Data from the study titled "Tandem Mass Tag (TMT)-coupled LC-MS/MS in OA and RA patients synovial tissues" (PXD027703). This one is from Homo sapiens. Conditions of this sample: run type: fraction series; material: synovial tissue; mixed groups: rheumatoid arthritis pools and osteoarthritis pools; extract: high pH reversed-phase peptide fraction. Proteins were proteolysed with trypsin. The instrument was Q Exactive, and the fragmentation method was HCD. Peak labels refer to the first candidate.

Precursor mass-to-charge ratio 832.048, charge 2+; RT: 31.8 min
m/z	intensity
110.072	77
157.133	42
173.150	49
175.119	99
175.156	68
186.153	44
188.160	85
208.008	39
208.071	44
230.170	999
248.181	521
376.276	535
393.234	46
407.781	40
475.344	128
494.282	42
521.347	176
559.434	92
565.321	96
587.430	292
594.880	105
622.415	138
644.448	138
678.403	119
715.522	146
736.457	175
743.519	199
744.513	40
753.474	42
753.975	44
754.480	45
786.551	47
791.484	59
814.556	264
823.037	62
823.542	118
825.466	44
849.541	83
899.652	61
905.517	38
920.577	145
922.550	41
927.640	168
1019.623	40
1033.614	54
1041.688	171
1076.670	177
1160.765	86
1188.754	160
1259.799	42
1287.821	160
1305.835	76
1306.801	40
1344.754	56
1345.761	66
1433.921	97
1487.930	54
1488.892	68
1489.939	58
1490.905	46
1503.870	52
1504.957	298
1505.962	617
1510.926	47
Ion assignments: tag ion = 230.17; y1 = 376.28; b1 = 587.43; b4 = 814.56; b3 = 743.52; y8 = 1076.67; b6 2+ = 521.35; y4 = 736.46; b6 = 1041.69; b5 = 927.64; b8 = 1287.82; b7 = 1188.75; a3 = 715.52; y6 = 920.58; b2 = 644.45; y3 = 622.42; y2 = 475.34; precursor-NH3 2+ = 823.54; b7 2+ = 594.88; a1 = 559.43; y5 = 849.54; precursor-H2O 2+ = 823.04; b4 2+ = 407.78
Call: [+229.1629]-K[+229.1629]GVAINFVK[+229.1629] (confidence 99%)
Modifications: a TMT 6/10/11-plex tag on the N-terminus, a TMT 6/10/11-plex tag on K1 and a TMT 6/10/11-plex tag on K9 | Share of listed intensity explained: 56% | Backbone bonds with an ion: 8 of 8 | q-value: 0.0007 | Protein's organism: Homo sapiens